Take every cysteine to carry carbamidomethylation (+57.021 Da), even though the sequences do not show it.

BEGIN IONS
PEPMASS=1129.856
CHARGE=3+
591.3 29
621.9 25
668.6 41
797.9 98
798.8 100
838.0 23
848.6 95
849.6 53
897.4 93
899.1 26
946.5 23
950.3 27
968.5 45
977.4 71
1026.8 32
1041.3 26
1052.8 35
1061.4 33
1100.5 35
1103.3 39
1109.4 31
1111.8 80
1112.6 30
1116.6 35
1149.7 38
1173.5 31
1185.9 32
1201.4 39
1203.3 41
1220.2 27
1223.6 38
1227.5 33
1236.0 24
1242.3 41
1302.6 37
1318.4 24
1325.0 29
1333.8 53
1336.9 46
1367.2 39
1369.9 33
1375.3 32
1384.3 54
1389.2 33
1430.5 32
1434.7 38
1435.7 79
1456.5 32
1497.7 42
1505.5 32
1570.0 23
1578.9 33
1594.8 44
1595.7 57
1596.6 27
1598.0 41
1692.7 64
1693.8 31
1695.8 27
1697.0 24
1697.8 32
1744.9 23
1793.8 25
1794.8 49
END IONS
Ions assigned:
950.3 y(8)
1497.7 y(13)
1594.8 y(14) +P
1695.8 y(15) +T
848.6 y(15)^2
977.4 y(18)^2 +GSL
1026.8 y(19)^2 +V
1435.7 b(13)
1692.7 b(16) +GSL
1793.8 b(17) +T
897.4 b(17)^2
1061.4 b(20)^2 +PET
1111.8 b(21)^2 +T
1333.8 b(25)^2
1384.3 b(26)^2 +T
1505.5 b(28)^2 +EL
1578.9 b(29)^2 +F
1318.4 b(12)-18
838.0 b(16)-18^2
1375.3 b(26)-18^2
1570.0 b(29)-18^2
1693.8 b(16) 13C
1697.0 y(15) 13C
Candidate: ADDSGFQSN(deam)NLWVGSLTPETTESDLTELFGR
P(correct): 0.15
Alternatives: ADDSGFQ(deam)SNNLWVGSLTPETTESDLTELFGR (prob. 0.15); ADDSGFQSNN(deam)LWVGSLTPETTESDLTELFGR (prob. 0.15)
Localization is not certain.
Precursor neutral mass: 3386.546 Da

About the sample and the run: Source species: Arabidopsis thaliana. The protease here was trypsin. Which instrument? LTQ Orbitrap Velos. MS2 resolution: low (0.5 m/z tolerance).